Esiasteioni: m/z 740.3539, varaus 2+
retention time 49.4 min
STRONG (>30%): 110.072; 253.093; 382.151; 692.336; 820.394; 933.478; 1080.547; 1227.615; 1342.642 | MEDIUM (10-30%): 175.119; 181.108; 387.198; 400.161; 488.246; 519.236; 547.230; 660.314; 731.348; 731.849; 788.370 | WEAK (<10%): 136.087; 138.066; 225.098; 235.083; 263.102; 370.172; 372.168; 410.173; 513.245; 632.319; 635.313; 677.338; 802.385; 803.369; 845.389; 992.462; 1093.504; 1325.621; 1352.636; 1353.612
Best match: HDFFLQGFTPDR, probability 99%
Intensity explained: 96%; Bond coverage: 10 of 11; Protein match: Serine/threonine-protein kinase PLK2 (PLK2, Q9NYY3); Protein positions: 331-342; Residues whose order the peaks leave open: P10-D11
Interpreted peaks: 175.119 -> y1 | 387.198 -> y3 | 488.246 -> y4 | 635.313 -> y5 | 692.336 -> y6 | 820.394 -> y7 | 933.478 -> y8 | 1080.547 -> y9 | 1227.615 -> y10 | 1342.642 -> y11 | 253.093 -> b2 | 400.161 -> b3 | 547.230 -> b4 | 660.314 -> b5 | 788.370 -> b6 | 845.389 -> b7 | 992.462 -> b8 | 1093.504 -> b9 | 370.172 -> y3-NH3 | 802.385 -> y7-H2O | 803.369 -> y7-NH3 | 1325.621 -> y11-NH3 | 235.083 -> b2-H2O | 382.151 -> b3-H2O | 225.098 -> a2 | 372.168 -> a3 | 519.236 -> a4 | 632.319 -> a5 | 731.348 -> parent-H2O²⁺ | 263.102 -> internal DF | 410.173 -> internal DFF | 110.072 -> imm(H) | 731.849 -> parent-H2O²⁺ M+1

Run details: The sample was sourced from Homo sapiens. enzyme=trypsin. The fragments were produced by HCD.